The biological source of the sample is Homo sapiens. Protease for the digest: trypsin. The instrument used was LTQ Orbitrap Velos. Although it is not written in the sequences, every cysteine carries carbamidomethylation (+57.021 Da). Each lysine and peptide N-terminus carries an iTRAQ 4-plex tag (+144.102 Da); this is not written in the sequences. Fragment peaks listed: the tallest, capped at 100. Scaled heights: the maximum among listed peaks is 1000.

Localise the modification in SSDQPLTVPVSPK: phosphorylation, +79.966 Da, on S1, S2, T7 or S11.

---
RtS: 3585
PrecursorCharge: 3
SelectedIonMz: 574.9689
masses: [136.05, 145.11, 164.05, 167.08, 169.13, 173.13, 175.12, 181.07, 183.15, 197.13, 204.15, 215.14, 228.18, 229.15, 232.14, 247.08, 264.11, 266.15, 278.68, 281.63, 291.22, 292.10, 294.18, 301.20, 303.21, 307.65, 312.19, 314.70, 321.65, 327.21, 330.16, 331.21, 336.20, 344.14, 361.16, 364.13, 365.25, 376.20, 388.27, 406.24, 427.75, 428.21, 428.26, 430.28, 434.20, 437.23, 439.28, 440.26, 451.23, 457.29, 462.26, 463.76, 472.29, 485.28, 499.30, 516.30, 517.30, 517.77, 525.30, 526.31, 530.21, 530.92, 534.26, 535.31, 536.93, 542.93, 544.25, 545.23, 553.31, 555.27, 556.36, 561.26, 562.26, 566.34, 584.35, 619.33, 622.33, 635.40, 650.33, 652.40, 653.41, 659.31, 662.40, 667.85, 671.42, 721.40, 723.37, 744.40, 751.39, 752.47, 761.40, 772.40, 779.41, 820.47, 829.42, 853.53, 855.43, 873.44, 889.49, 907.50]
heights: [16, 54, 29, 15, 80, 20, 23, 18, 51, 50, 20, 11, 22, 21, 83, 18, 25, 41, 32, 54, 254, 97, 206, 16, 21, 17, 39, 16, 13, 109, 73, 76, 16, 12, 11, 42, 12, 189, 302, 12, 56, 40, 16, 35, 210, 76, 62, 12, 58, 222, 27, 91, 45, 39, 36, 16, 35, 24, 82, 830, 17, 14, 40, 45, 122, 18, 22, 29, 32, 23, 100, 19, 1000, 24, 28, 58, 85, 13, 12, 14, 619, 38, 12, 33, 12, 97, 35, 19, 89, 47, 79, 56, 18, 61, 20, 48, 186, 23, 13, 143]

S11 bears the modification, and the peptide is SSDQPLTVPVS[Phospho]PK. Checked against y5++ at 376.20, y3 at 555.27 and y5 at 751.39: S11 fits, no fit for T7. y5++ at 376.20, b3 at 434.20 and b4 at 562.26 can be matched with the modification on S11, but not with it on S2. What is seen for y5++ at 376.20, b3 at 434.20 and b4 at 562.26 fits S11 and does not fit S1.

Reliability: confident
Ions assigned: 145.11: tag ion, 169.13: internal VP-CO, 197.13: internal VP, 204.15: a1, 215.14: internal LT, 229.15: y3-H3PO4++, 232.14: b1, 278.68: y4-H3PO4++, 291.22: y1, 294.18: internal PLT-H2O, 312.19: internal PLT, 327.21: y5-H3PO4++, 364.13: internal PVS[Phospho], 376.20: y5++, 388.27: y2, 434.20: b3, 457.29: y3-H3PO4, 534.26: a4, 544.25: b4-H2O, 545.23: b4-NH3, 555.27: y3, 556.36: y4-H3PO4, 562.26: b4, 653.41: y5-H3PO4, 659.31: b5, 744.40: a6, 751.39: y5, 752.47: y6-H3PO4, 772.40: b6, 853.53: y7-H3PO4, 855.43: b7-H2O, 873.44: b7